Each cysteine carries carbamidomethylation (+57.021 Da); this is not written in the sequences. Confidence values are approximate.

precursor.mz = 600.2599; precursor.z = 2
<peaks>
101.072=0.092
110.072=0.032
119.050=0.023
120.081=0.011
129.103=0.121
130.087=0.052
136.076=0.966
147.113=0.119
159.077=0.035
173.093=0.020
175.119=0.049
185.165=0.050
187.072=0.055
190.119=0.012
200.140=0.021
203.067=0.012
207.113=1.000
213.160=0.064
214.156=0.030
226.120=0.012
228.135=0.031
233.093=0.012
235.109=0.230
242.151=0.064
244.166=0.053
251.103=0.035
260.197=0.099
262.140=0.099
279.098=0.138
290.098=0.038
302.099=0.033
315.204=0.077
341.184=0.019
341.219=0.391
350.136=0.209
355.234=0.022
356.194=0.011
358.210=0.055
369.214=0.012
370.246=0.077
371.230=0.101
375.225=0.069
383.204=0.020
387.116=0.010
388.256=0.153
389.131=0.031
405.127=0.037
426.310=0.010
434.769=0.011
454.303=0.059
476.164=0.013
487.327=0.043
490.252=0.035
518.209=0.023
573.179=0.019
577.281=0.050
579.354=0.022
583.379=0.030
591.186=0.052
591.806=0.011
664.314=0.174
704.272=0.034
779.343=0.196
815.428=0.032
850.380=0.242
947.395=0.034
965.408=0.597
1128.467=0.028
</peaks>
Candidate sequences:
1. AYDADSSDIDK [near certain, 99%]
Modified residues: none; Chemical formula: C49H74N12O23; Mass error: +5.2 ppm; Cleavages seen: 10 of 10; Organism: Homo sapiens; Neutral mass: 1198.505 Da; Order not shown by the fragments: none
Annotated peaks: 147.113 is y1; 262.140 is y2; 375.225 is y3; 490.252 is y4; 577.281 is y5; 664.314 is y6; 779.343 is y7; 850.380 is y8; 965.408 is y9; 1128.467 is y10; 235.109 is b2; 350.136 is b3; 129.103 is y1-H2O; 130.087 is y1-NH3; 947.395 is y9-H2O; 207.113 is a2; 159.077 is int(DA-CO); 187.072 is int(DA); 203.067 is int(DS); 251.103 is int(YD-CO); 279.098 is int(YD); 290.098 is int(DSS); 302.099 is int(DAD); 389.131 is int(DADS); 405.127 is int(DSSD); 136.076 is Y immonium

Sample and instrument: Biological source: Homo sapiens. Conditions of this sample: material: cell line; strain: IGROV1. The protein sample was treated with trypsin for digestion. Tandem mass spectra were obtained by HCD.